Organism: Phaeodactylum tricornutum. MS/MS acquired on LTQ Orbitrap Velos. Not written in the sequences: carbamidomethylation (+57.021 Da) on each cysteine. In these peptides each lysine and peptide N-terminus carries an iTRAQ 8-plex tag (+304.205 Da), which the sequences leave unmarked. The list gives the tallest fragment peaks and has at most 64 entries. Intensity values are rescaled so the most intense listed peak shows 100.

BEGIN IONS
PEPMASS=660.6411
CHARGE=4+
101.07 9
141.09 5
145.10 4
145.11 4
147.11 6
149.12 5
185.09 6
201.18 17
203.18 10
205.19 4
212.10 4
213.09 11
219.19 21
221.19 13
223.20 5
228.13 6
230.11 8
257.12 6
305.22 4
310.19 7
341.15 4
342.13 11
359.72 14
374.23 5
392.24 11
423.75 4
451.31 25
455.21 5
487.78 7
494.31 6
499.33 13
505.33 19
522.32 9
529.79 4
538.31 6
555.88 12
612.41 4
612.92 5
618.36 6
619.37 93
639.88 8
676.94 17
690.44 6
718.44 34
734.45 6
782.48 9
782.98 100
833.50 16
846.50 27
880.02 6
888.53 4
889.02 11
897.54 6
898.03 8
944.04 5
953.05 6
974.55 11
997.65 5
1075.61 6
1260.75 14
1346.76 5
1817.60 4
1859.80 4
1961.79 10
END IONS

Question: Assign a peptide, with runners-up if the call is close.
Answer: SLNVQQTPDELLNKK (prob. 99%)

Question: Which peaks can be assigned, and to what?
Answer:
101.07 Q immonium
185.09 internal PD-CO
212.10 internal QT-H2O
213.09 internal PD
228.13 internal LN
230.11 internal QT
257.12 internal QQ
305.22 intact tag
342.13 internal PDE
392.24 b1
451.31 y1
455.21 internal PDEL
499.33 y3++
505.33 b2
522.32 y8+++
555.88 y4++
612.41 y5++
612.92 y5++ isotope
619.37 b3
676.94 y6++
690.44 a4
718.44 b4
734.45 y7++
782.98 y8++
833.50 y9++
846.50 b5
888.53 y10-H2O++
889.02 y10-NH3++
897.54 y10++
898.03 y10++ isotope
953.05 y11-NH3++
974.55 b6
997.65 y3
1075.61 b7

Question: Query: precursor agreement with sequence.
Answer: The theoretical m/z is 660.6428, which gives an error of -2.6 ppm.